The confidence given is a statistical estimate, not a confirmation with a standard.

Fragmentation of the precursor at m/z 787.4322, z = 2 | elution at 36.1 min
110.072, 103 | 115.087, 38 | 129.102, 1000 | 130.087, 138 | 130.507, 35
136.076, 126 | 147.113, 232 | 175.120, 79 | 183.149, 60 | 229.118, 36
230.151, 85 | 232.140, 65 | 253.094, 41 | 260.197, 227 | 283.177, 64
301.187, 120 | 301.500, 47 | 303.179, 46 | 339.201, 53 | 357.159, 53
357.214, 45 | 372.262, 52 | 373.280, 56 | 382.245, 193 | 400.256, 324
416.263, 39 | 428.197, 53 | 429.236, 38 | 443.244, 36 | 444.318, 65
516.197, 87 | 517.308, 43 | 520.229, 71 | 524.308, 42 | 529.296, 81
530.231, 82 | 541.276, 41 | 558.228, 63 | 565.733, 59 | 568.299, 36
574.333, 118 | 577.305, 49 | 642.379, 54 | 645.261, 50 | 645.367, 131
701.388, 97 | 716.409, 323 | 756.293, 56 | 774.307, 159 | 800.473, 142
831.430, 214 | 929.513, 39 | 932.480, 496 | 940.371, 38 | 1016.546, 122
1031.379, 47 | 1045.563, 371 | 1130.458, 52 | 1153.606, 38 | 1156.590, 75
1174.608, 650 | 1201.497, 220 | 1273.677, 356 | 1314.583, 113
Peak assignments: y1 +R = 175.120 | y2 +G = 232.140 | y3 +A = 303.179 | y4 +L = 416.263 | y5 +T = 517.308 | y6 +G = 574.333 | y7 +A = 645.367 | y8 +A = 716.409 | y9 +D = 831.430 | y10 +T = 932.480 | y11 +L = 1045.563 | y12 +E = 1174.608 | y13 +V = 1273.677 | y14^2 +K = 701.388 | b3 +ATK = 301.187 | b4 +V = 400.256 | b5 +E = 529.296 | b6 +L = 642.379 | y12-H2O = 1156.590 | b3-H2O = 283.177 | b4-H2O = 382.245 | a4 = 372.262 | internal VE = 229.118 | internal TK = 230.151 | internal KVE-H2O = 339.201 | internal KVE = 357.214
Rank 1: ATKVELTDAAGTLAGR
Probability: 0.99
Lower-ranked matches: none
PTMs: none
Elemental formula: C66H116N20O24
Calculated monoisotopic mass: 1572.8471 Da
Order taken from the database: A1-T2
Likely also present: AAYDHSEPC(+57.02)VAIIK, 2+, precursor 787.39. Ions: y1 = 147.113 | y2 = 260.197 | y3 = 373.280 | y4 = 444.318 | b5 = 558.228 | b6 = 645.261 | b7 = 774.307 | y7 = 800.473 | y8 = 929.513 | y9 = 1016.546 | b10 = 1130.458 | y10 = 1153.606 | b11 = 1201.497 | b12 = 1314.583

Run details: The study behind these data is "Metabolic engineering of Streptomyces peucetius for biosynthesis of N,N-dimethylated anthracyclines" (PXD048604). Species sampled: Streptomyces peucetius subsp. caesius. For digestion, trypsin was used. MS2 spectra: HCD, acquired on Q Exactive HF.